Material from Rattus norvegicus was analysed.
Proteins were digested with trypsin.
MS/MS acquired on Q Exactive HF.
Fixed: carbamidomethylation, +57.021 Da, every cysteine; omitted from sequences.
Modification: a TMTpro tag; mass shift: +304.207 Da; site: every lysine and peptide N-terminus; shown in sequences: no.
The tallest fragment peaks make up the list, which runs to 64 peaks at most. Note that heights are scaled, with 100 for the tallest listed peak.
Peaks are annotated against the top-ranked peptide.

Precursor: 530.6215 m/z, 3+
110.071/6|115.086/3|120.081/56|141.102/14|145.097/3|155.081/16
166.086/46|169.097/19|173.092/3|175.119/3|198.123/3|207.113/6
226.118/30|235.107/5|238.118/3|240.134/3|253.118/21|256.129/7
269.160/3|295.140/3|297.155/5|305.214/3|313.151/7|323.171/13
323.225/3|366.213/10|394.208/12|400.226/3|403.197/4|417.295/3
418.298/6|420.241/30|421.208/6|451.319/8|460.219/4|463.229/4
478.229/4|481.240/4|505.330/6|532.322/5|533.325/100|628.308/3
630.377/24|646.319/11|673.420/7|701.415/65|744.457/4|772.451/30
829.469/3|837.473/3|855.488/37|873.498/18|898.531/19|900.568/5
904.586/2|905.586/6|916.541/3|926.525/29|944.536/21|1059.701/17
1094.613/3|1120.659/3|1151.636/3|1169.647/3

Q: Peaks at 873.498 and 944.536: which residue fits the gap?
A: The distance between the peaks is 71.038, which fits the residue mass of alanine (A), 71.037.

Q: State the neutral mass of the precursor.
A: 1588.843 Da, the result of (m/z minus 1.00728) times 3.

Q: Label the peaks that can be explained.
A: y1 (166.086) | y2 (253.118) | y4 (421.208) | y5 (478.229) | y7 (646.319) | b1 (420.241) | b2 (533.325) | b3 (630.377) | b4 (701.415) | b5 (772.451) | b6 (873.498) | b7 (944.536) | b10 (1169.647) | y2-H2O (235.107) | y4-H2O (403.197) | y5-H2O (460.219) | y7-H2O (628.308) | b6-H2O (855.488) | b7-H2O (926.525) | b9-H2O (1094.613) | b10-H2O (1151.636) | a2 (505.330) | a4 (673.420) | a5 (744.457) | a7 (916.541) | internal PA-CO (141.102) | internal AT-CO (145.097) | internal GP (155.081) | internal PA (169.097) | internal AT (173.092) | internal PAG (226.118) | internal PAS-H2O (238.118) | internal PAA (240.134) | internal PAS (256.129) | internal APAG (297.155) | internal GPAS (313.151) | internal PAGP (323.171) | internal PAGPA (394.208) | internal PAGPAS (481.240) | imm(F) (120.081) | tag ion (305.214)

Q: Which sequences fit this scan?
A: DLPAATAPAGPASF, probability 99%

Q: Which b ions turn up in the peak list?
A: b1, b2, b3, b4, b5, b6, b7 and b10.

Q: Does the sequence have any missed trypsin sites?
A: No missed cleavages.

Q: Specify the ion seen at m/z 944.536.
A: At m/z 944.536: b7, corresponding to the first 7 residues (DLPAATA), charge 1+.